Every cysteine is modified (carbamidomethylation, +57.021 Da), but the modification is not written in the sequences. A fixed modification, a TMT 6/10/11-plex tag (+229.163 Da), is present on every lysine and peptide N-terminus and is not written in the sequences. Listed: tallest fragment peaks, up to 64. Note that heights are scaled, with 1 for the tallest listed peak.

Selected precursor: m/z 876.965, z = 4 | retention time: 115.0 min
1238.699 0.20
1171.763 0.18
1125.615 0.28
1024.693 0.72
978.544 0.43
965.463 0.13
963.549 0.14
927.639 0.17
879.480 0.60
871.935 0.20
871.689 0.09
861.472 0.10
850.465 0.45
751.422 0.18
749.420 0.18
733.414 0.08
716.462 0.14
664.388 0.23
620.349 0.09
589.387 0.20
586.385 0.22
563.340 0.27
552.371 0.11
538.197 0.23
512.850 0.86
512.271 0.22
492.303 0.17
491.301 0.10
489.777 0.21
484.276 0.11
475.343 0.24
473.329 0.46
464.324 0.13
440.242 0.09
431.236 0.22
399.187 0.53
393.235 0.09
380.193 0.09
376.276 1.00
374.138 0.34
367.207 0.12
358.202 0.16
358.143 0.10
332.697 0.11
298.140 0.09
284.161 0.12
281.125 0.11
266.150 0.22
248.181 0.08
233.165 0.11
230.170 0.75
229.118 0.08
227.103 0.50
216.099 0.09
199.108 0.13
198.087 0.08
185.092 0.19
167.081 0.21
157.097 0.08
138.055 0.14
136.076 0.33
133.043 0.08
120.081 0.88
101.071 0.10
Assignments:
376.276 y1
475.343 y2
589.387 y3
749.420 y4
850.465 y5
963.549 y6
393.235 b1
492.303 b2
563.340 b3
664.388 b4
751.422 b5
879.480 b6
978.544 b7
1125.615 b8
1238.699 b9
733.414 b5-H2O
861.472 b6-H2O
266.150 internal PSV-H2O
284.161 internal PSV
399.187 internal PSVD
512.271 internal PSVDI
101.071 imm(Q)
120.081 imm(F)
133.043 imm(C(cam))
136.076 imm(Y)
230.170 whole tag
Best hit: YVATSQVFLPSVDIIQGSDEYITCNVK
Assignment confidence: 0.99
Other candidates: none found
Modifications: only the fixed ones | Formula: C152[13C]8H252N34[15N]2O49S | Share of listed intensity explained: 53% | Bonds covered: 15 of 26 | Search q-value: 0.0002 | Measured neutral mass: 3503.831 Da | Residues the ladder does not order: P10-Y21

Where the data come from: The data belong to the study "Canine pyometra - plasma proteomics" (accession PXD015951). The sample was sourced from Canis lupus familiaris. Sample conditions: material: blood plasma. Digestion of the proteins employed trypsin. The measurements were made on Q Exactive Plus.